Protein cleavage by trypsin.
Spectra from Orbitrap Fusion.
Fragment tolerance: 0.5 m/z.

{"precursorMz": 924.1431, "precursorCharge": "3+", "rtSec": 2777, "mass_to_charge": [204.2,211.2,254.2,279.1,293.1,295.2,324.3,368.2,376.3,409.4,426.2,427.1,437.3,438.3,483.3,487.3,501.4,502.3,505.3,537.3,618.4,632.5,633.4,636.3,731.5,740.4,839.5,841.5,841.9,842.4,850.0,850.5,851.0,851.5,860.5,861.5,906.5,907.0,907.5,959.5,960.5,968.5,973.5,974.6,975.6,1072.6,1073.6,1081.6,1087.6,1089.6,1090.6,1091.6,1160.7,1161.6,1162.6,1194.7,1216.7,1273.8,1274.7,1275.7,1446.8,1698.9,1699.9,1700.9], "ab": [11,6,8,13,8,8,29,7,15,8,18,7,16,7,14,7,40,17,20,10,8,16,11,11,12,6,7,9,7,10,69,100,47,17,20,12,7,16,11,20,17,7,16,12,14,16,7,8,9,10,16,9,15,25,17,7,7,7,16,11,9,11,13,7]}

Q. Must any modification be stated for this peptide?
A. None.

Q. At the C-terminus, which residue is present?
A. Lysine, written K.

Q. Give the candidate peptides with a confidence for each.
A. YEEDVPILIPGVNDEQVELIETQK 99%

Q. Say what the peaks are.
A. 293.1 b2+, 376.3 y3+, 487.3 y4-H2O+, 505.3 y4+, 537.3 b4+, 618.4 y5+, 636.3 b5+, 731.5 y6+, 842.4 b15++ or y7-H2O+, 850.0 y15++, 860.5 y7+, 861.5 y7+ iso1, 959.5 y8+, 1072.6 b9+, 1073.6 b9+ iso1, 1087.6 y9+, 1216.7 y10+, 1698.9 y15+, 1699.9 y15+ iso1